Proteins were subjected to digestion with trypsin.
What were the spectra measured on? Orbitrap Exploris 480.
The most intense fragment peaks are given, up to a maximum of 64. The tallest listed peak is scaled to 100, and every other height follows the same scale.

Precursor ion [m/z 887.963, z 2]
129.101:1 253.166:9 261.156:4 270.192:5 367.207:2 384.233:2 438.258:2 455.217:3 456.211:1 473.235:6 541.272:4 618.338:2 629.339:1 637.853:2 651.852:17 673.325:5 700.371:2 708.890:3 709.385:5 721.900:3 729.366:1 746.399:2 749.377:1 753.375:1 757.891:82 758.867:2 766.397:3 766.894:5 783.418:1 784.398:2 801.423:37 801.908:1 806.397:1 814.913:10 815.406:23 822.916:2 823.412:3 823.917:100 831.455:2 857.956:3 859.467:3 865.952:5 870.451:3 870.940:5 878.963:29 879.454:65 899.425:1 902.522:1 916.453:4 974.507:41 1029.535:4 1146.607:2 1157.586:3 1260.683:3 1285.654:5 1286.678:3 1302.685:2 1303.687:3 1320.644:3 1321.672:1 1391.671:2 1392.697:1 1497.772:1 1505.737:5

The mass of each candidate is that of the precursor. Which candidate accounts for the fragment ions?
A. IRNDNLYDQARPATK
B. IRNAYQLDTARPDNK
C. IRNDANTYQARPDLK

It is B, IRNAYQLDTARPDNK.

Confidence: 0.99
Peak annotations: 757.89 [b13^2] | 879.45 [precursor-NH3^2] | 974.51 [b8] | 801.42 [y7] | 878.96 [precursor-H2O^2] | 651.85 [b11^2] | 814.91 [b14^2] | 253.17 [b2-NH3] | 473.24 [y4] | 1285.65 [b11-NH3] | 270.19 [b2] | 1505.74 [y13] | 261.16 [y2] | 1029.54 [y9] | 916.45 [y8] | 455.22 [y4-H2O] | 859.47 [b7] | 1303.69 [b11 13C] | 1157.59 [y10] | 1320.64 [y11] | 823.41 [y14-NH3^2 13C] | 746.40 [b6] | 700.37 [y6] | 367.21 [b3-NH3] | 1391.67 [y12] | 822.92 [y14-NH3^2] | 1146.61 [b10] | 1302.69 [b11] | 784.40 [y7-NH3] | 384.23 [b3] | 618.34 [b5] | 783.42 [y7-H2O] | 749.38 [b13-NH3^2] | 1497.77 [b13-NH3] | 806.40 [b14-NH3^2] | 729.37 [b6-NH3] | 129.10 [y1-H2O] | 629.34 [y5] | 753.38 [y13^2] | 456.21 [y4-NH3] | 899.43 [y8-NH3]